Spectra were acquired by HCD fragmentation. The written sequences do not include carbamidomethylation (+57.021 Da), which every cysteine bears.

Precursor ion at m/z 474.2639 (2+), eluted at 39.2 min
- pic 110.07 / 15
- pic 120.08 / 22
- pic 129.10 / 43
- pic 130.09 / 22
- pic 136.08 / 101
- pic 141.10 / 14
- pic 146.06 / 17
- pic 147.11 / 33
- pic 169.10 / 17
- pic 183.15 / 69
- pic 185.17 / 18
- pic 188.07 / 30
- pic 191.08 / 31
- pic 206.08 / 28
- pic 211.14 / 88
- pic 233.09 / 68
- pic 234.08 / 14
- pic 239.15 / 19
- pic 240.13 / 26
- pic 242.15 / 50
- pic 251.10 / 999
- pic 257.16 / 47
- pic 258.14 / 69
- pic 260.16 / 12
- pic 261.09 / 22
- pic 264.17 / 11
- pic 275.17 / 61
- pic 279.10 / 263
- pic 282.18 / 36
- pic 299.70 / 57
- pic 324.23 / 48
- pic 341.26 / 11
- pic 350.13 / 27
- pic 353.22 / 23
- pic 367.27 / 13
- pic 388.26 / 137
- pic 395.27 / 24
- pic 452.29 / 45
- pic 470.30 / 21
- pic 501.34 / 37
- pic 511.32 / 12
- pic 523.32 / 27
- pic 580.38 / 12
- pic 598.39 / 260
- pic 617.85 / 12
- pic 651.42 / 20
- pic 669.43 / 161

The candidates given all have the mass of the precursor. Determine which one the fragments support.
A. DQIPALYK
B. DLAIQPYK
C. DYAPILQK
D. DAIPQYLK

C, which is DYAPILQK. b and y ions matched: 1 for A, 1 for B, 9 for C and 1 for D.

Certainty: confident
Ion assignments: y1 147.11, y2 275.17, y3 388.26, y4 501.34, y5 598.39, y5++ 299.70, y6 669.43, b2 279.10, b3 350.13, y1-H2O 129.10, y1-NH3 130.09, y2-H2O 257.16, y2-NH3 258.14, b2-H2O 261.09, a2 251.10, int. AP-CO 141.10, int. AP 169.10, int. PI-CO 183.15, int. PI 211.14, int. LQ 242.15, int. API 282.18, int. PIL 324.23, int. APIL 395.27, int. PILQ 452.29, immonium Y 136.08